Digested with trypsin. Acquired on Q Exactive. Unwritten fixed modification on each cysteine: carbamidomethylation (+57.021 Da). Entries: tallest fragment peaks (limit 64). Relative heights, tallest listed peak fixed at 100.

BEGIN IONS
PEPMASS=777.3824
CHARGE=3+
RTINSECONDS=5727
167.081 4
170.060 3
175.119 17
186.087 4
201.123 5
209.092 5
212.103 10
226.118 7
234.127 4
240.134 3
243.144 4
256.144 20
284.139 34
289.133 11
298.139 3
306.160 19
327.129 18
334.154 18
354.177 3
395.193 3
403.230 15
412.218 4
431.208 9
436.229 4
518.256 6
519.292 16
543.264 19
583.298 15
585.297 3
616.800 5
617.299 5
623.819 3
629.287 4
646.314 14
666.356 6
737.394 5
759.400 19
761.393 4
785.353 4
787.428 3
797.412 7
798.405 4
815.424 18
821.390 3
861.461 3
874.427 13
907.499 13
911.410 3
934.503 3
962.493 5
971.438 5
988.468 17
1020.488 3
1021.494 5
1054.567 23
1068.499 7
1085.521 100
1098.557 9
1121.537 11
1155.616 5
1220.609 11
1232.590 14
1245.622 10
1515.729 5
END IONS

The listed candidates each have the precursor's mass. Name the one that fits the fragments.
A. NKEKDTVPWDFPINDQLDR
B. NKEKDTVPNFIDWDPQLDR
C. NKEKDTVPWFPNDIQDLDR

Best fit: C
b and y ions matched to peaks: 9 for A, 5 for B and 16 for C.

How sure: secure
Peak assignments:
m/z 175.12: y1
m/z 201.12: internal-TV
m/z 212.10: internal-PN
m/z 226.12: b2-NH3
m/z 243.14: b2
m/z 256.14: internal-PW-CO
m/z 284.14: internal-PW
m/z 306.16: internal-WF-CO
m/z 327.13: internal-PND
m/z 334.15: internal-WF
m/z 354.18: b3-H2O
m/z 403.23: y3
m/z 431.21: internal-PWF
m/z 518.26: y4
m/z 543.26: y9^2+
m/z 616.80: y10^2+
m/z 617.30: y10^2+ isotope
m/z 629.29: y5-NH3
m/z 646.31: y5
m/z 759.40: y6
m/z 787.43: a7
m/z 797.41: b7-H2O
m/z 798.41: b7-NH3
m/z 815.42: b7
m/z 874.43: y7
m/z 971.44: y8-NH3
m/z 988.47: y8
m/z 1068.50: y9-NH3
m/z 1085.52: y9
m/z 1098.56: b9
m/z 1232.59: y10
m/z 1245.62: b10
m/z 1515.73: y12